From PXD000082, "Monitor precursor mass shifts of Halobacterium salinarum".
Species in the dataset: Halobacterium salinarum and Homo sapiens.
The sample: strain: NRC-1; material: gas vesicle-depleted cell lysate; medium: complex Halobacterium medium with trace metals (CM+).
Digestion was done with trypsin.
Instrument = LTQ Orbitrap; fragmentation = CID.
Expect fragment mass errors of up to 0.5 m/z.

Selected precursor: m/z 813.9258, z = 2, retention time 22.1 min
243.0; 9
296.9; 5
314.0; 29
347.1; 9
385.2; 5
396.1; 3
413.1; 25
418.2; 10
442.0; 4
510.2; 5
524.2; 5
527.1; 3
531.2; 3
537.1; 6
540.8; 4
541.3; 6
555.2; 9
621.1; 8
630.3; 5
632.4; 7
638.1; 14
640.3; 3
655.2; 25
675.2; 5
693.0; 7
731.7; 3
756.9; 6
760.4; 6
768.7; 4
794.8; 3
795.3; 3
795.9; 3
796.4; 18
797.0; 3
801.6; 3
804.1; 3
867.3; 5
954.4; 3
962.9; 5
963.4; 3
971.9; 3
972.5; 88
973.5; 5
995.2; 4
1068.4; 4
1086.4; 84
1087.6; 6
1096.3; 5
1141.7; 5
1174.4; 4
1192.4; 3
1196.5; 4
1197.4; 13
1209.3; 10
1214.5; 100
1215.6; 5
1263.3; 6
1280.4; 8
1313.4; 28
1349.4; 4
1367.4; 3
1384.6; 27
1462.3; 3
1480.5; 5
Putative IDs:
- NQAVQNPDQTIASIK, near certain, 99%
Mods: none
Molecular formula: C68H115N21O25
Monoisotopic mass: 1625.8373 Da
Precursor mass error: -0.2 ppm
Cleavages seen: 12 of 14
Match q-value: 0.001
Protein match: Chaperone protein DnaK (dnaK, Q9HRY2)
Protein positions: 57-71
Protein's organism: Halobacterium salinarum
Precursor neutral mass: 1625.837 Da
Order taken from the database: P7-D8, S13-I14
Labelled peaks: 1214.5 y11; 972.5 y9; 1086.4 y10; 314.0 b3; 1313.4 y12; 1384.6 y13; 655.2 b6; 413.1 b4; 638.1 b6-NH3; 1209.3 b11; 418.2 y4; 243.0 b2; 347.1 y3; 1280.4 b12; 632.4 y6; 756.9 y14(2+); 760.4 y7; 1096.3 b10; 1480.5 b14; 1215.6 y11 iso1; 385.2 a4; 867.3 b8; 296.9 b3-NH3; 524.2 b5-NH3; 973.5 y9 iso1; 1196.5 y11-H2O; 995.2 b9; 1192.4 b11-NH3; 954.4 y9-H2O; 396.1 b4-NH3; 531.2 y5